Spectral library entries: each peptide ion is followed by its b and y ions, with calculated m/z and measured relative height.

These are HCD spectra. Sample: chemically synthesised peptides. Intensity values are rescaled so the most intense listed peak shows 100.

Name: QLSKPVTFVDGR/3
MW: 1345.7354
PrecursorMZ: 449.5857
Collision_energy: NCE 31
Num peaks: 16
175.12 10 y1
223.62 5 y4++
232.14 100 y2
242.15 4 b2
297.16 5 y5++
347.17 75 y3
377.73 3 b7++
445.74 12 y8++
446.24 85 y4
509.79 3 y9++
553.30 3 y10++
593.30 73 y5
694.35 58 y6
754.45 1 b7
793.42 8 y7
890.47 30 y8

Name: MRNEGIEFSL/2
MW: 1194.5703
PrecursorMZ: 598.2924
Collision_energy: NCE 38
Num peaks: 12
132.10 27 y1
219.13 41 y2
288.15 5 b2
294.63 3 b5++
366.20 2 y3
402.19 4 b3
531.23 12 b4
588.26 33 b5
701.34 30 b6
830.38 100 b7
977.45 10 b8
1064.48 3 b9

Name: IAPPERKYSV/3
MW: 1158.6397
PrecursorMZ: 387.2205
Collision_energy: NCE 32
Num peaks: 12
118.09 5 y1
185.13 10 b2
205.12 6 y2
391.21 1 y6++
439.74 33 y7++
488.27 35 y8++
496.28 2 y4
523.79 2 y9++
652.38 4 y5
781.42 9 y6
878.47 100 y7
975.53 2 y8

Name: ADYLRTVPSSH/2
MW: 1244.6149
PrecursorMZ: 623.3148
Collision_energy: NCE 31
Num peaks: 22
156.08 100 y1
187.07 2 b2
243.11 28 y2
330.14 7 y3
350.13 5 b3
410.22 1 b7++
427.19 58 y4
448.75 2 y8++
458.75 2 b8++
526.26 3 y5
530.28 37 y9++
587.80 4 y10++
619.32 5 b5
627.31 3 y6
720.37 7 b6
783.41 4 y7
819.44 49 b7
896.49 3 y8
916.49 2 b8
1003.52 16 b9
1059.56 2 y9
1090.55 41 b10

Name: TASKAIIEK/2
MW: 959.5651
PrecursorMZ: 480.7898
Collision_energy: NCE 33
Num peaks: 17
147.11 68 y1
173.09 55 b2
260.12 6 b3
276.16 31 y2
351.23 6 y6++
388.22 9 b4
389.24 30 y3
394.75 38 y7++
430.27 37 y8++
459.26 38 b5
502.32 18 y4
572.34 32 b6
573.36 70 y5
685.42 15 b7
788.49 100 y7
814.47 8 b8
859.52 16 y8

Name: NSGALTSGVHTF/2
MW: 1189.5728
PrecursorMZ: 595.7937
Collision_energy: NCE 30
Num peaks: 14
166.09 100 y1
202.08 35 b2
259.10 24 b3
267.13 7 y2
330.14 24 b4
404.19 17 y3
431.23 7 y8++
503.26 6 y4
560.28 11 y5
647.31 22 y6
748.36 36 y7
861.45 19 y8
932.48 12 y9
989.51 26 y10

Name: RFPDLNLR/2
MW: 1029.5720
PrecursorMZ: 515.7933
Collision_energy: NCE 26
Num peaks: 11
175.12 16 y1
288.20 3 y2
304.18 5 b2
364.21 3 y6++
401.23 3 b3
515.33 100 y4
629.34 3 b5
727.41 13 y6
743.38 12 b6
856.47 11 b7
874.48 16 y7

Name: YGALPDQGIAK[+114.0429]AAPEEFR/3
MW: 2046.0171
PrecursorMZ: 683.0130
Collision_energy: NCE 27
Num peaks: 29
175.12 10 y1
221.09 47 b2
292.13 99 b3
322.19 8 y2
339.17 13 y5++
405.21 11 b4
451.23 7 y3
502.27 2 b5
531.27 5 y8++
566.79 5 y9++
580.27 6 y4
617.29 2 b6
651.84 21 y11++
677.33 100 y5
715.87 3 y12++
745.35 3 b7
748.36 40 y6
773.39 3 y13++
802.37 4 b8
819.40 47 y7
821.91 77 y14++
878.45 10 y15++
915.46 4 b9
942.48 3 y17++
986.49 4 b10
1061.54 15 y8
1132.57 25 y9
1245.66 2 y10
1302.68 6 y11

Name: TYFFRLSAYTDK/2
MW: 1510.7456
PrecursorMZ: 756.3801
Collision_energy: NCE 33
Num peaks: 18
147.11 100 y1
262.14 73 y2
265.12 38 b2
363.19 38 y3
412.19 9 b3
526.25 21 y4
597.29 12 y5
624.32 17 y10++
684.32 10 y6
715.36 13 b5
828.44 11 b6
915.47 25 b7
986.51 56 b8
1100.57 16 y9
1149.57 42 b9
1247.64 35 y10
1250.62 26 b10
1365.65 52 b11

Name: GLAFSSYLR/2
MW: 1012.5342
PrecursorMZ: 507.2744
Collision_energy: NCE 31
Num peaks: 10
171.11 61 b2
175.12 8 y1
242.15 34 b3
288.20 3 y2
386.70 3 y6++
451.27 5 y3
538.30 23 y4
625.33 100 y5
772.40 81 y6
843.44 93 y7

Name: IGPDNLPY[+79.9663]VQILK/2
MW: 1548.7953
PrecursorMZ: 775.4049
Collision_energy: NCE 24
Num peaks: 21
147.11 4 y1
260.20 7 y2
373.28 3 y3
383.19 10 b4
497.24 10 b5
501.34 4 y4
600.41 1 y5
610.32 19 b6
690.35 66 y11++
718.86 30 y12++
843.44 2 y6
940.49 100 y7
950.40 1 b8
1049.47 2 b9
1053.57 17 y8
1167.62 10 y9
1177.53 4 b10
1282.64 2 y10
1290.61 4 b11
1379.70 1 y11
1403.70 3 b12